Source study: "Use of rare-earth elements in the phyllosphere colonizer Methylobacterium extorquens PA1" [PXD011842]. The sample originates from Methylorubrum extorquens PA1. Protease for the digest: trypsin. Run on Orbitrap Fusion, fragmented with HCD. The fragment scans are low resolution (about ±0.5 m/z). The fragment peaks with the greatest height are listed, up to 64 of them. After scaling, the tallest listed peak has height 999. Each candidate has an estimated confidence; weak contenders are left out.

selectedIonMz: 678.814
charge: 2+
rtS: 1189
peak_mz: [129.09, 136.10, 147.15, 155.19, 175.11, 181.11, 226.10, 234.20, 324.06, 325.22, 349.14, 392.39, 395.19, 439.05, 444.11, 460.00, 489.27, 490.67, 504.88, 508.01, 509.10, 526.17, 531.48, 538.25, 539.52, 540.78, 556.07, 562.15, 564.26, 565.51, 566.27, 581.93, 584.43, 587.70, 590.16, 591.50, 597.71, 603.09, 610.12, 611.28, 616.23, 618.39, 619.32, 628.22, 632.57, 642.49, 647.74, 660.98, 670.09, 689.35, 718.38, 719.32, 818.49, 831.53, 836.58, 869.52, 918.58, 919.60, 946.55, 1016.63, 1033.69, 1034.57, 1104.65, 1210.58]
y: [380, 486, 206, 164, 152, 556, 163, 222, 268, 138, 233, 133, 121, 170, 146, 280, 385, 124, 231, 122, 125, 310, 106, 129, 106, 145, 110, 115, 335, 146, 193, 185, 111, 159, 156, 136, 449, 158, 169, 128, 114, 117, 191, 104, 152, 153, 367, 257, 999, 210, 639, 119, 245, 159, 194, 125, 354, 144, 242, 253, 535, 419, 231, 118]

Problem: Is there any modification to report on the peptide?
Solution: Yes. To report: carbamidomethylation on C2.

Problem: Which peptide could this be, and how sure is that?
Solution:
1. YC[+57.0215]DSINDRVSK - secure

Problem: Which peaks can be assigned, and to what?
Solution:
129.09  y1-H2O
147.15  y1
234.20  y2
324.06  b2
439.05  b3
460.00  y8(2+)
489.27  y4
526.17  b4
597.71  y10(2+)
670.09  p-H2O(2+)
718.38  y6
719.32  y6 isotope
831.53  y7
918.58  y8
919.60  y8 isotope
1033.69  y9
1034.57  y9 isotope
1210.58  b10